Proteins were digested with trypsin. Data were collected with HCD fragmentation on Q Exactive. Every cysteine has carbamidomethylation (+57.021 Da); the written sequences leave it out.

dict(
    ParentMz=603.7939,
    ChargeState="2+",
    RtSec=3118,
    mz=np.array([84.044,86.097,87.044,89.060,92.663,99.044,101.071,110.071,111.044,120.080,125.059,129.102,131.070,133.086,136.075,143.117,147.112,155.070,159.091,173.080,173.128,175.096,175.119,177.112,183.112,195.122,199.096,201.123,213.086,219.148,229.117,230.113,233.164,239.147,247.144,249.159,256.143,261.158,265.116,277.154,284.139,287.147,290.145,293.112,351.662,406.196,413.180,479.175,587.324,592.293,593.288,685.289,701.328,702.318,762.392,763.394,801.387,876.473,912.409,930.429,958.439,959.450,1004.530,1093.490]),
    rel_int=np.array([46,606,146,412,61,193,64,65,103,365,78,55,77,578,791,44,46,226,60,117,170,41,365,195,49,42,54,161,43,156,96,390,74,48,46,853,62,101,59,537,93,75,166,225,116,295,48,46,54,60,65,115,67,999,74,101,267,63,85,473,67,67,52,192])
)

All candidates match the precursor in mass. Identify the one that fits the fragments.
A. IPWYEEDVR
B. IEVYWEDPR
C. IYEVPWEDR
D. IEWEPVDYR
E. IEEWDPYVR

Pick C, IYEVPWEDR.

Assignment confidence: almost certain
Peak annotations: y1 at 175.12; y2 at 290.15; y5 at 702.32; y5^2 at 351.66; y6 at 801.39; y7 at 930.43; y8 at 1093.49; b2 at 277.15; b3 at 406.20; y5-NH3 at 685.29; a2 at 249.16; int EV-CO at 201.12; int EV at 229.12; int PW-CO at 256.14; int YE-CO at 265.12; int PW at 284.14; int YE at 293.11; int PWE at 413.18; immonium E-H2O at 84.04; immonium L/I at 86.10; immonium Y at 136.08; immonium W at 159.09